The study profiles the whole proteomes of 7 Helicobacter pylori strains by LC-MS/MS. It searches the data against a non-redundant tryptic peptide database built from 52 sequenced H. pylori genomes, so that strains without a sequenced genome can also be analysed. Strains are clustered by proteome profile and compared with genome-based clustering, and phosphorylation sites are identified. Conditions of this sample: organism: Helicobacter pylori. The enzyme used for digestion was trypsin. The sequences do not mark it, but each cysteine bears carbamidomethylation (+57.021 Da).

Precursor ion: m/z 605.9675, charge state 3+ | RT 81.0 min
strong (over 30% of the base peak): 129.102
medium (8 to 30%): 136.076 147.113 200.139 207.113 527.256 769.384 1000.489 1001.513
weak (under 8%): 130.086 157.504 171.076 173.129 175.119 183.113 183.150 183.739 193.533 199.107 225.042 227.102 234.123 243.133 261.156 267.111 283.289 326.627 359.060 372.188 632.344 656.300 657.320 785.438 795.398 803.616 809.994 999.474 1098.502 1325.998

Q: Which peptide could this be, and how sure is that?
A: AKLENFNTEIEHENK, confident, 99%

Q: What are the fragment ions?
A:
| m/z | ion |
|---|---|
| 147.113 | y1 +K |
| 261.156 | y2 +N |
| 527.256 | y4 +HE |
| 656.300 | y5 +E |
| 769.384 | y6 +I |
| 999.474 | y8 +TE |
| 200.139 | b2 +AK |
| 129.102 | y1-H2O |
| 130.086 | y1-NH3 |
| 372.188 | y3-H2O |
| 183.113 | b2-NH3 |

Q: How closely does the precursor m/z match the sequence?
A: m/z (calc) = 605.9672; error = +0.4 ppm.

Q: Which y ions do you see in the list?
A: y1, y2, y4, y5, y6 and y8.